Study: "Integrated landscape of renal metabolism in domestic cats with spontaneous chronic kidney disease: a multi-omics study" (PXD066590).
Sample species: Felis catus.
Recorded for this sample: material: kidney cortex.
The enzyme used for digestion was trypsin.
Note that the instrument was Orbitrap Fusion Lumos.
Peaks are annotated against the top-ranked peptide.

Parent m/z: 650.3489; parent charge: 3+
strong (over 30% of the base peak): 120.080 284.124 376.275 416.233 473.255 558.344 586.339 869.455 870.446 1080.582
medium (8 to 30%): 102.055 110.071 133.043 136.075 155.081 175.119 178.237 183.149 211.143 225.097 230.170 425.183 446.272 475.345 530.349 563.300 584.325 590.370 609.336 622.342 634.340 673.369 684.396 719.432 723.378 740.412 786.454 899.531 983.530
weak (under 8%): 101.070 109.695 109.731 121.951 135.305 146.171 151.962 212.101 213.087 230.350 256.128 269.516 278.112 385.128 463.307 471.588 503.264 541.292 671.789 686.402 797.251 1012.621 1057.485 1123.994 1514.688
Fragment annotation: imm. E at 102.055, imm. F at 120.080, imm. Y at 136.075, int(PG) at 155.081, y1 at 175.119, int(IP-CO) at 183.149, int(IP) at 211.143, cleaved tag at 230.170, int(NY) at 278.112, int(PGE) at 284.124, b2 at 416.233, int(FNY) at 425.183, y4 at 446.272, b3 at 473.255, a4 at 558.344, b4 at 586.339, y5 at 609.336, y6 at 723.378, b6 at 740.412, b7 at 869.455, y7 at 870.446, y8 at 983.530, y9 at 1080.582
Best hit: (tmt)-ADGIPGEPLFNYASIR, probability 0.99
Modifications: a TMT 6/10/11-plex tag on the N-terminus
Molecular formula: C86[13C]4H138N21[15N]O26
Mass error: -0.4 ppm
Intensity explained: 65%
Taxon: Felis catus